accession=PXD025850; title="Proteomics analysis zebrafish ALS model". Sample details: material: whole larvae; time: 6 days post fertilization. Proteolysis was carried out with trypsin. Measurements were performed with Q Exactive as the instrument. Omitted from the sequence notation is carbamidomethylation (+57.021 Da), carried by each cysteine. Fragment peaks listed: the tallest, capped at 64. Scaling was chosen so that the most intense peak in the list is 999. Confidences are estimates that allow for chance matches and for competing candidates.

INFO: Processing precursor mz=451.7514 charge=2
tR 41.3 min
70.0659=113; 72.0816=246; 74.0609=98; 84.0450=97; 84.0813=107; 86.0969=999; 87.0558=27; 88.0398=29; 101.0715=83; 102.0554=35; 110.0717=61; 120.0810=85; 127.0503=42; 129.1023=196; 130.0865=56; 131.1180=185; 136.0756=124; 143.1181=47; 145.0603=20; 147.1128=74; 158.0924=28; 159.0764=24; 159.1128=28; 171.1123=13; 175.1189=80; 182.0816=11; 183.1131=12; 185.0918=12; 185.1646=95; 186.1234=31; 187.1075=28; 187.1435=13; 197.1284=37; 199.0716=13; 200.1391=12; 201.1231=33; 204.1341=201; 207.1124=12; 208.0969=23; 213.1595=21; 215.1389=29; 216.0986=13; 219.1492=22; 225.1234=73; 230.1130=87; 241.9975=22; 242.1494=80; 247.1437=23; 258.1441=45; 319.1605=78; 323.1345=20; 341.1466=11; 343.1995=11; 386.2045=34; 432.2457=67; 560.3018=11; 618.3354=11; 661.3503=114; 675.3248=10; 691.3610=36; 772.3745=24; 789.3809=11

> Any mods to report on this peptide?
No modifications to list.

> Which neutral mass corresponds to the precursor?
(m/z − 1.00728) × 2 = 901.488 Da.

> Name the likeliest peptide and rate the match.
LQTQLDGK 0.99

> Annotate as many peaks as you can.
* 86.0969 = immonium L/I
* 204.1341 = y2
* 129.1023 = y1-H2O
* 661.3503 = y6
* 84.0813 = immonium K-NH3
* 74.0609 = immonium T
* 84.0450 = immonium Q-NH3
* 230.1130 = int(QT)
* 101.0715 = immonium Q
* 242.1494 = b2
* 319.1605 = y3
* 147.1128 = y1
* 225.1234 = b2-NH3
* 432.2457 = y4
* 130.0865 = y1-NH3
* 386.2045 = y7-H2O++
* 186.1234 = y2-H2O
* 88.0398 = immonium D
* 187.1075 = y2-NH3
* 343.1995 = b3
* 560.3018 = y5

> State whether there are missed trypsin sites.
The peptide contains none.

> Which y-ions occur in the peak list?
y1, y2, y3, y4, y5 and y6.

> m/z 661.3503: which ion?
Identity of m/z 661.3503: y6 - the last 6 residues (TQLDGK), charge 1+.